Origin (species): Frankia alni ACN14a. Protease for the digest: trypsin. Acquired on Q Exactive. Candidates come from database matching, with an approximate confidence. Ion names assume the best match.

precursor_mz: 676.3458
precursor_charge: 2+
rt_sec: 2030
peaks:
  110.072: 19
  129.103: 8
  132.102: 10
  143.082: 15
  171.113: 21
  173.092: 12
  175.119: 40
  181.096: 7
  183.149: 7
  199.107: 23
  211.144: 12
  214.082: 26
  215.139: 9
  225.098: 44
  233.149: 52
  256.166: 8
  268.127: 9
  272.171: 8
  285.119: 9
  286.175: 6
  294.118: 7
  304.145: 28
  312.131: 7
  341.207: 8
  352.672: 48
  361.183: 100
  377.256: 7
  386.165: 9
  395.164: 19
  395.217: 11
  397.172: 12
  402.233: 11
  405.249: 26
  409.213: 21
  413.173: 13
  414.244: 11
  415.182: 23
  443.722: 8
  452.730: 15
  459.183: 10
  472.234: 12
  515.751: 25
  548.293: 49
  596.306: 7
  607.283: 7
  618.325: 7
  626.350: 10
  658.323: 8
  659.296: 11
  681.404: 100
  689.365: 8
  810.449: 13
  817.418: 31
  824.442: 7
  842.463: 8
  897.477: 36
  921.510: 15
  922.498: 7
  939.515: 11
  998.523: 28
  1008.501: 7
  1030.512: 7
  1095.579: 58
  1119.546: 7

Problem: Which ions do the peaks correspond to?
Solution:
y1 +L	132.102
y2 +T	233.149
y9	842.463
y10 +P	939.515
b2 +SH	225.098
b3 +S	312.131
b4 +T	413.173
b6 +PP	607.283
b7(2+) +P	352.672
b8 +I	817.418
b8(2+)	409.213
b9(2+) +S	452.730
b12 +GSA	1119.546
y2-H2O	215.139
y3-H2O	286.175
y9-H2O	824.442
y10-H2O	921.510
b3-H2O	294.118
b4-H2O	395.164
b9-H2O(2+)	443.722
b10-H2O(2+)	472.234
b11-H2O(2+)	515.751
internal PPPI	405.249
imm H	110.072

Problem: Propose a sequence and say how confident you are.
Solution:
#1 SHSTPPPISGSATL, very strong, 99%
Probable co-eluting peptide: AALPTSEPAVAAPR/2 at m/z 675.87, with b2 143.082, y1 175.119, b3 256.166, y2 272.171, y4 414.244, y7 681.404, y8 810.449, y9 897.477, y10 998.523, y11 1095.579